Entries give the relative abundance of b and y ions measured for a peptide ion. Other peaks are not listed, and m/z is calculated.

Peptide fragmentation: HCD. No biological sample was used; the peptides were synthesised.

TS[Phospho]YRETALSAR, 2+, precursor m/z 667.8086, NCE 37
747.40 | 100 [y7]
175.12 | 96 [y1]
618.36 | 68 [y6]
517.31 | 34 [y5]
533.79 | 30 [y9^2]
333.19 | 22 [y3]
446.27 | 22 [y4]
452.25 | 12 [y8^2]
246.16 | 8 [y2]

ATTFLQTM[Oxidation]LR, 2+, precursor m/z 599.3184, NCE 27
664.34 | 100 [y5]
777.43 | 82 [y6]
536.29 | 52 [y4]
924.50 | 37 [y7]
1025.54 | 24 [y8]
513.28 | 20 [y8^2]
173.09 | 15 [b2]
389.22 | 14 [y6^2]
421.21 | 12 [b4]
462.75 | 12 [y7^2]
435.24 | 11 [y3]
288.20 | 9 [y2]
175.12 | 7 [y1]
534.29 | 7 [b5]
274.14 | 6 [b3]
563.80 | 3 [y9^2]
332.68 | 2 [y5^2]
662.35 | 2 [b6]

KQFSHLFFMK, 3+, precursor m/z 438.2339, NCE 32
147.11 | 100 [y1]
278.15 | 69 [y2]
572.29 | 58 [y4]
628.32 | 56 [b5]
425.22 | 42 [y3]
371.21 | 38 [b6^2]
314.66 | 33 [b5^2]
444.74 | 31 [b7^2]
685.37 | 31 [y5]
411.72 | 23 [y6^2]
583.79 | 17 [b9^2]
741.40 | 15 [b6]
909.47 | 13 [y7]
455.24 | 12 [y7^2]
528.77 | 12 [y8^2]
491.26 | 10 [b4]
518.27 | 10 [b8^2]
888.47 | 8 [b7]
822.43 | 6 [y6]
404.23 | 4 [b3]
592.80 | 4 [y9^2]
1035.54 | 4 [b8]

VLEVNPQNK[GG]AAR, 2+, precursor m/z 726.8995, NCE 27
898.49 | 100 [y7]
1012.53 | 53 [y8]
342.20 | 41 [b3]
213.16 | 28 [b2]
449.75 | 24 [y7^2]
1111.60 | 18 [y9]
1240.64 | 13 [y10]
441.27 | 10 [b4]
620.82 | 10 [y10^2]
506.77 | 9 [y8^2]
555.31 | 9 [b5]
175.12 | 8 [y1]
556.30 | 8 [y9^2]
673.37 | 7 [y5]
677.37 | 5 [y11^2]
801.43 | 5 [y6]
246.16 | 4 [y2]
317.19 | 4 [y3]
559.33 | 4 [y4]

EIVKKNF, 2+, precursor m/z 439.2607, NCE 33
536.32 | 100 [y4]
635.39 | 100 [y5]
408.22 | 84 [y3]
166.09 | 53 [y1]
356.72 | 44 [b6^2]
243.13 | 41 [b2]
712.44 | 31 [b6]
318.20 | 23 [y5^2]
280.13 | 22 [y2]
374.74 | 17 [y6^2]
268.66 | 8 [y4^2]
598.39 | 7 [b5]

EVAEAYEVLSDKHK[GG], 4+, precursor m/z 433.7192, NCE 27
421.23 | 100 [y6^2]
728.37 | 94 [y5]
652.34 | 78 [y10^2]
535.29 | 71 [y8^2]
470.76 | 67 [y7^2]
364.69 | 66 [y5^2]
616.82 | 40 [y9^2]
841.45 | 39 [y6]
261.16 | 27 [y1]
398.21 | 27 [y2]
641.34 | 22 [y4]
229.12 | 21 [b2]
500.24 | 21 [b5]
716.86 | 14 [y11^2]
429.20 | 12 [b4]
663.30 | 12 [b6]
300.16 | 10 [b3]
940.52 | 10 [y7]
411.55 | 9 [y9^3]
792.34 | 7 [b7]
263.66 | 4 [y3^2]
314.18 | 4 [y7^3]
321.17 | 4 [y4^2]
435.23 | 4 [y10^3]
1069.56 | 4 [y8]
281.16 | 3 [y6^3]

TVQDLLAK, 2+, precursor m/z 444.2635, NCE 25
687.40 | 100 [y6]
201.12 | 35 [b2]
670.38 | 19 [b6]
559.34 | 13 [y5]
218.15 | 6 [y2]
393.74 | 6 [y7^2]
444.32 | 6 [y4]
331.23 | 4 [y3]
344.21 | 4 [y6^2]
786.47 | 4 [y7]
147.11 | 3 [y1]
329.18 | 2 [b3]

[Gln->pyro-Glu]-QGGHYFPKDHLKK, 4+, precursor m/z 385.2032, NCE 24
433.27 | 100 [y7^2]
526.20 | 53 [b5]
363.14 | 31 [b4]
575.76 | 30 [b10^2]
673.27 | 23 [b6]
263.18 | 22 [y4^2]
507.23 | 20 [b9^2]
289.18 | 18 [y7^3]
476.26 | 18 [y12^3]
464.57 | 17 [b12^3]
147.11 | 16 [y1]
194.65 | 14 [y3^2]
392.56 | 13 [y9^3]
640.38 | 13 [y5]
384.17 | 12 [b10^3]
457.25 | 12 [y11^3]
275.21 | 11 [y2]
388.29 | 11 [y3]
169.06 | 10 [b2]
438.24 | 10 [y10^3]
632.30 | 7 [b11^2]
338.20 | 5 [y8^3]
506.80 | 5 [y8^2]
525.35 | 4 [y4]
588.33 | 4 [y9^2]

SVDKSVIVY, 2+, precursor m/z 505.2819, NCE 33
182.08 | 100 [y1]
729.41 | 52 [b7]
616.33 | 42 [b6]
281.15 | 30 [y2]
430.23 | 17 [b4]
187.11 | 12 [b2]
517.26 | 9 [b5]
828.48 | 9 [b8]
823.46 | 4 [y7]
302.13 | 3 [b3]

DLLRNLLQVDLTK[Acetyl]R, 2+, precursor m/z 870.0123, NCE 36
812.50 | 100 [y13^2]
559.36 | 83 [y4]
1180.67 | 76 [b10]
175.12 | 36 [y1]
1241.72 | 27 [y10]
1014.59 | 26 [y8]
901.51 | 25 [y7]
229.12 | 19 [b2]
1065.64 | 18 [b9]
674.38 | 14 [y5]
773.45 | 14 [y6]
1127.68 | 14 [y9]
838.51 | 13 [b7]
966.57 | 13 [b8]
498.30 | 10 [b4]
725.43 | 8 [b6]
1293.75 | 8 [b11]
446.27 | 7 [y3]
755.96 | 7 [y12^2]
699.41 | 6 [y11^2]
1394.80 | 6 [b12]
342.20 | 5 [b3]
612.35 | 5 [b5]
345.22 | 4 [y2]
1564.91 | 4 [b13]
483.79 | 2 [b8^2]